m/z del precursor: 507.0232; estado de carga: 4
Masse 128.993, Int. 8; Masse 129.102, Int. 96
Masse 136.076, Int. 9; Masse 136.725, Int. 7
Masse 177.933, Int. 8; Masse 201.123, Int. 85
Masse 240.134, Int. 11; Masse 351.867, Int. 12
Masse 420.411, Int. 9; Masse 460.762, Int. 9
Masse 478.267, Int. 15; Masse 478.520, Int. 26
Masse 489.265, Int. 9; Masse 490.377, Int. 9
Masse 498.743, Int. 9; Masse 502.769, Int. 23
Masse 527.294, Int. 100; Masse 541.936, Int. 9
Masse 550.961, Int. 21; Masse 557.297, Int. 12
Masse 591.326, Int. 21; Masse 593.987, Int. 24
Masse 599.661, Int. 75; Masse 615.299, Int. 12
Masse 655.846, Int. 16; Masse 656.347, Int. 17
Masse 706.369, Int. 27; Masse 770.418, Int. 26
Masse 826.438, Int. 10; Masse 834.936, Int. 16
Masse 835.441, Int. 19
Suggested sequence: DLKEKTEQPAKRPREEA
How sure: good, 90%
Elemental formula: C85H145N27O30; Calculated mass: 2024.0651 Da; Precursor mass error: -0.7 ppm; Bond coverage: 8 of 16; From protein: Uncharacterized protein LOC113505117 isoform X1 (LOC113505117, A0A7E5WTG4); Protein's organism: Trichoplusia ni
Interpreted peaks:
| m/z | ion |
|---|---|
| 201.123 | a2+ |
| 351.867 | y9+++ |
| 478.267 | y16++++ |
| 478.520 | y16++++ 13C |
| 502.769 | prec-NH3++++ |
| 527.294 | y9++ |
| 591.326 | y10++ |
| 599.661 | y15+++ |
| 655.846 | y11++ |
| 656.347 | y11++ 13C |
| 706.369 | y12++ |
| 770.418 | y13++ |
| 826.438 | b7-H2O+ |
| 834.936 | y14++ |
| 835.441 | y14++ 13C |

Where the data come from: The origin of the sample is Trichoplusia ni. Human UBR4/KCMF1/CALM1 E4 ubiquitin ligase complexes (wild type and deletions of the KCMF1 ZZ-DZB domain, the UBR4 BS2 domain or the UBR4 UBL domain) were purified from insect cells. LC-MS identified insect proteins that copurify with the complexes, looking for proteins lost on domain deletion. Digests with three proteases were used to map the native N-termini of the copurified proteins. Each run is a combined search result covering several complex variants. Sample conditions: strain: High Five cells; material: purified recombinant human UBR4/KCMF1/CALM1 complex with copurified insect proteins; extract: HisTrap affinity and size-exclusion purification. The proteins had been digested by Asp-N. Run on Orbitrap Exploris 480, fragmented with HCD.